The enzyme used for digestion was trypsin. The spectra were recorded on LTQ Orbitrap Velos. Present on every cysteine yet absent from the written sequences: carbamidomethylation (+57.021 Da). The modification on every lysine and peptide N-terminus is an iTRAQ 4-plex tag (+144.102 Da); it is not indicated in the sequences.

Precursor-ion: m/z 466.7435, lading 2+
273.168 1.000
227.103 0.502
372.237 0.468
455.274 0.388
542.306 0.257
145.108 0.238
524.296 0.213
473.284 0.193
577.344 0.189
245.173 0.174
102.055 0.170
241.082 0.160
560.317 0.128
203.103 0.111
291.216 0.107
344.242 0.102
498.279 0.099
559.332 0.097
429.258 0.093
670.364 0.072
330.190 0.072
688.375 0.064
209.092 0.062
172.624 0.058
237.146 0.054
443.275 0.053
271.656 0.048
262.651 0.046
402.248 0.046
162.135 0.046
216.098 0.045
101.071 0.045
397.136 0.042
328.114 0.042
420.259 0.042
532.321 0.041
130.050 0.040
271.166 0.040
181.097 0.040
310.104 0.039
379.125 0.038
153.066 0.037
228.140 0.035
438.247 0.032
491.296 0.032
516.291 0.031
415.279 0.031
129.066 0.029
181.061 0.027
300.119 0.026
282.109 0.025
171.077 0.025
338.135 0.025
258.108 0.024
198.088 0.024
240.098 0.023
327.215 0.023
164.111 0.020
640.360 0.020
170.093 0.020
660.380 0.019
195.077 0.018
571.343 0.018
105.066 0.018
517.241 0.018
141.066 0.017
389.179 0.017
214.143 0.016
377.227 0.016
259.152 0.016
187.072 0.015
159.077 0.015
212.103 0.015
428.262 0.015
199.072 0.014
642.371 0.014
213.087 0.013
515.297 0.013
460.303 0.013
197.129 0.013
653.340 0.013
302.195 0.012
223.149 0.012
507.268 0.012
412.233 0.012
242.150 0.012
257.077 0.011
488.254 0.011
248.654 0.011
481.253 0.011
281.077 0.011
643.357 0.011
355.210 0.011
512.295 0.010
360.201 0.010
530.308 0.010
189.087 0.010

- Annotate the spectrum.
  273.168 = b1 +Q; 372.237 = b2 +V; 473.284 = b3 +T; 560.317 = b4 +S; 688.375 = b5 +Q; 227.103 = y2-H2O; 355.210 = b2-NH3; 455.274 = b3-H2O; 542.306 = b4-H2O; 670.364 = b5-H2O; 245.173 = a1; 344.242 = a2; 532.321 = a4; 660.380 = a5; 171.077 = internal TS-H2O; 189.087 = internal TS; 198.088 = internal SQ-H2O; 216.098 = internal SQ; 240.098 = internal QE-H2O; 258.108 = internal QE; 101.071 = imm. Q; 102.055 = imm. E; 145.108 = tag ion

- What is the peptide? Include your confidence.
  #1 QVTSQEP (90%)

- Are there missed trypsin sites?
  Missed sites: 0.

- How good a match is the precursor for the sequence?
  The mass error is -0.9 ppm, as the calculated m/z is 466.7439.

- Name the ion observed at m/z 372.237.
  The peak at m/z 372.237 belongs to b2, i.e. the first 2 residues (QV), charge 1+.